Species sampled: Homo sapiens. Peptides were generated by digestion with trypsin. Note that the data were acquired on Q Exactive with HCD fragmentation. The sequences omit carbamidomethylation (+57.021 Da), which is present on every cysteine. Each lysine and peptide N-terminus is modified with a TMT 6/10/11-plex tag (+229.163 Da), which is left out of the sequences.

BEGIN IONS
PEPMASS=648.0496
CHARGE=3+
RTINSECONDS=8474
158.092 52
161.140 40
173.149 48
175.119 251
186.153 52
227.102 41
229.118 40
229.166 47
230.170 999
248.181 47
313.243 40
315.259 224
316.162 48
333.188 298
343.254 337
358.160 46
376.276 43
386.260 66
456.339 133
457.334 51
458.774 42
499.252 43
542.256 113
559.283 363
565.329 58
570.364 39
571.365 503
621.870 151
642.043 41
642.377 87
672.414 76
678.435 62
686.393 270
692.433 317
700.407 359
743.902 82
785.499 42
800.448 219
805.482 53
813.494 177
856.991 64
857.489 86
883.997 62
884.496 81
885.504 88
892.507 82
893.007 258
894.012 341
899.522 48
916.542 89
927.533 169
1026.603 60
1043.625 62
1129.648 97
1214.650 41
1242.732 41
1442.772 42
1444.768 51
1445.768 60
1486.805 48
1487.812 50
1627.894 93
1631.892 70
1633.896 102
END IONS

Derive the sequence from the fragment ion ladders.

The precursor ion at m/z 648.0496 carries charge 3+, so its neutral mass is 1941.127 Da.

y series (read from the C-terminus; start 19.018, water plus a proton):
y1 175.119: +156.101 = R
y3 333.188: +158.069 = a mass that would fit A + S, or G + T
y5 559.283: +226.095 = a mass that would fit E + P
y6 916.542: +357.259 = K(+229.16)
y8 1129.648: +213.106 = a mass that would fit G + R, or N + V
y9 1242.732: +113.084 = L/I
y11 1486.805: +244.073 = a mass that would fit D + E, or M(+15.99) + P
Remainder from the last y ion to MH+: 455.33 = tentatively L/I + L/I, after taking off the terminal +229.16

Start at 1.007 (a proton) and follow the b series from the N-terminus:
b1 343.254: +342.247 = L/I with the terminal +229.16
b2 456.339: +113.085 = L/I
b3 571.365: +115.026 = D
b4 700.407: +129.042 = E
b5 813.494: +113.087 = L/I
b6 927.533: +114.039 = N
b7 1026.603: +99.070 = V

Result: LLDELNVK<226.095><158.069>R, incomplete where a mass is shown. L is written for L/I.

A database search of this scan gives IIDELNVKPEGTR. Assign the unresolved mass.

226.095: PE, 226.095 by calculation
158.069: GT, 158.069 by calculation
Its calculated mass is 1941.130 Da, and the precursor gives 1941.127.

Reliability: confident, 99%
Explained peaks:
m/z 158.092: y1-NH3
m/z 175.119: y1
m/z 227.102: int. PE
m/z 229.118: int. ID
m/z 230.170: tag ion
m/z 315.259: a1
m/z 316.162: y3-NH3
m/z 333.188: y3
m/z 343.254: b1
m/z 358.160: int. IDE
m/z 456.339: b2
m/z 457.334: int. VK
m/z 458.774: y6^2
m/z 542.256: y5-NH3
m/z 559.283: y5
m/z 565.329: y8^2
m/z 571.365: b3
m/z 621.870: y9^2
m/z 642.043: precursor-H2O^3
m/z 642.377: precursor-NH3^3
m/z 672.414: a4
m/z 686.393: y10^2
m/z 692.433: b8^2
m/z 700.407: b4
m/z 743.902: y11^2
m/z 785.499: a5
m/z 800.448: y12^2
m/z 805.482: b10^2
m/z 813.494: b5
m/z 899.522: y6-NH3
m/z 916.542: y6
m/z 927.533: b6
m/z 1026.603: b7
m/z 1129.648: y8
m/z 1242.732: y9
m/z 1486.805: y11
m/z 1487.812: y11 13C